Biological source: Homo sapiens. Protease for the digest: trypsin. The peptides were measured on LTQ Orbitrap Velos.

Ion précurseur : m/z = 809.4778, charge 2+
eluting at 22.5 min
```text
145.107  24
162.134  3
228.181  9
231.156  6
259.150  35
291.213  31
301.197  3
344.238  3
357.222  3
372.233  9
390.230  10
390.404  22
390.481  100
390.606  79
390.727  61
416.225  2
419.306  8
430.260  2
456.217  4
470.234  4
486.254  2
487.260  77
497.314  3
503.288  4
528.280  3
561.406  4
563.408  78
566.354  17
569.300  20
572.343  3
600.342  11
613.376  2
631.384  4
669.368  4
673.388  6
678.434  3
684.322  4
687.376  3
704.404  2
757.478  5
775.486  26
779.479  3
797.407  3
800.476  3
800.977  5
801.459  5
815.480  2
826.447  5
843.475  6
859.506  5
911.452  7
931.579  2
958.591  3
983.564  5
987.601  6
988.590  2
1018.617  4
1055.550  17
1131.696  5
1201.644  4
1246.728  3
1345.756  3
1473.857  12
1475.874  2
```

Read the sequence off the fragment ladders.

The precursor at m/z 809.4778, charge 2+, has a neutral mass of 1616.941 Da.

y ions in order from the C-terminus, measured from water plus a proton (19.018):
y1 291.213: +272.195 = K(+144.10)
y2 563.408: +272.195 = K(+144.10)
y3 678.434: +115.026 = D
y4 775.486: +97.052 = P
y5 931.579: +156.093 = R
y6 1018.617: +87.038 = S
y7 1131.696: +113.079 = L/I
y8 1246.728: +115.032 = D
Delta mass, final y ion to intact peptide (MH+): 371.22 = tentatively A + R, or L/I + N, or Q + V, after taking off the terminal +144.10, order unknown

b series, reading in from the N-terminus, initial value a proton (1.007):
b1 259.150: +258.143 = N with the terminal +144.10
b2 372.233: +113.083 = L/I
b3 487.260: +115.027 = D
b4 600.342: +113.082 = L/I
b5 687.376: +87.034 = S
b6 843.475: +156.099 = R
b8 1055.550: +212.075 = tentatively D + P, order unknown
The gap from the last b ion to the whole peptide (MH+, less water) is 544.39, which corresponds to maybe K(+144.10) + K(+144.10)

The peptide matched here is (+144.10)-NLDISRPDK(+144.10)K(+144.10); its mass is calculated as 1616.958 Da. The steps do not tell L from I, so the letters chosen there are not shown by the ladders.

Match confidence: good
Peak identities: 145.107 -> whole tag, 231.156 -> a1, 259.150 -> b1, 291.213 -> y1, 344.238 -> a2, 357.222 -> int. ISR, 372.233 -> b2, 456.217 -> int. SRPD, 470.234 -> b3-NH3, 487.260 -> b3, 528.280 -> b8^2, 563.408 -> y2, 566.354 -> y7^2, 600.342 -> b4, 669.368 -> b5-H2O, 678.434 -> y3, 687.376 -> b5, 757.478 -> y4-H2O, 775.486 -> y4, 800.476 -> prec-H2O^2, 800.977 -> prec-H2O^2 iso1, 815.480 -> a6, 826.447 -> b6-NH3, 843.475 -> b6, 931.579 -> y5, 1018.617 -> y6, 1055.550 -> b8, 1131.696 -> y7, 1246.728 -> y8